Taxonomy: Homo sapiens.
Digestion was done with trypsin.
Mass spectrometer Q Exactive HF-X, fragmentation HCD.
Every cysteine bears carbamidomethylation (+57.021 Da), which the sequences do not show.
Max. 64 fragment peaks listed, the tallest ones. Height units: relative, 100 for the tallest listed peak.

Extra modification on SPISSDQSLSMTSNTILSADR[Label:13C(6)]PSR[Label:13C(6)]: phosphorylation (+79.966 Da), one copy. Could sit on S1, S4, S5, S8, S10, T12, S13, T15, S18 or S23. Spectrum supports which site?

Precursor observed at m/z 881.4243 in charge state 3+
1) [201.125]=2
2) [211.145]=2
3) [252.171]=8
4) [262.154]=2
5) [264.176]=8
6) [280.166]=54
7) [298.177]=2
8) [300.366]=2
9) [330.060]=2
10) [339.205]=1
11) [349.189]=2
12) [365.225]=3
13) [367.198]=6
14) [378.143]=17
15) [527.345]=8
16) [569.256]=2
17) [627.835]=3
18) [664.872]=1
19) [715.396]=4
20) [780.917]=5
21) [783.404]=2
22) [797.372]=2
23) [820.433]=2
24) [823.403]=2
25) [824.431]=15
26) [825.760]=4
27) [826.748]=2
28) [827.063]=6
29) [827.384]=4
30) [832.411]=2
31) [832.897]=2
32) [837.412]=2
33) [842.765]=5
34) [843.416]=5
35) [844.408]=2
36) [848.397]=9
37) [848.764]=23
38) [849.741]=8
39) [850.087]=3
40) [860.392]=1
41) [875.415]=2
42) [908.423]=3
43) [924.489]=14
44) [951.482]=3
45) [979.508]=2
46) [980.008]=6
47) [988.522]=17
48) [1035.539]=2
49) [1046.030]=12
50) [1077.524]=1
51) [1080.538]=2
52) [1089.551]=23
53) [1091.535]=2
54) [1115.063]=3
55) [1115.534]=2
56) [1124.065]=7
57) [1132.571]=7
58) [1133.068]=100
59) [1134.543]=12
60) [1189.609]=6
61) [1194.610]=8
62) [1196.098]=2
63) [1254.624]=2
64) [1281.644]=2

The assignment to S1 agrees with b_3 at 378.143, y_21++ at 1133.068 and y_22++ at 1189.609, while the assignment to S4 does not. Agreement with b_3 at 378.143, y_20++ at 1089.551 and y_21++ at 1133.068 is found for S1 but not for S5. The signal assigned to y_18++ at 988.522, y_20++ at 1089.551 and y_21++ at 1133.068 is compatible with S1 and not with S8. Site assignment: S1 (S[Phospho]PISSDQSLSMTSNTILSADR[Label:13C(6)]PSR[Label:13C(6)]).

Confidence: 0.99
Interpreted peaks:
1133.068	y_21++
280.166	b_3-H3PO4
1089.551	y_20++
848.764	prec-H3PO4+++
988.522	y_18++
378.143	b_3
824.431	y_15++
924.489	y_17++
1046.030	y_19++
527.345	y_4
264.176	y_4++
1124.065	y_21-H2O++
1189.609	y_22++
367.198	b_4-H3PO4
980.008	y_18-NH3++
780.917	y_14++
825.760	y_23+++
715.396	y_13++
365.225	y_3
298.177	int. PIS
569.256	b_6-H3PO4
201.125	int. IS
1080.538	y_20-H2O++
979.508	y_18-H2O++
875.415	prec-H2O+++
211.145	int. PI
664.872	y_12++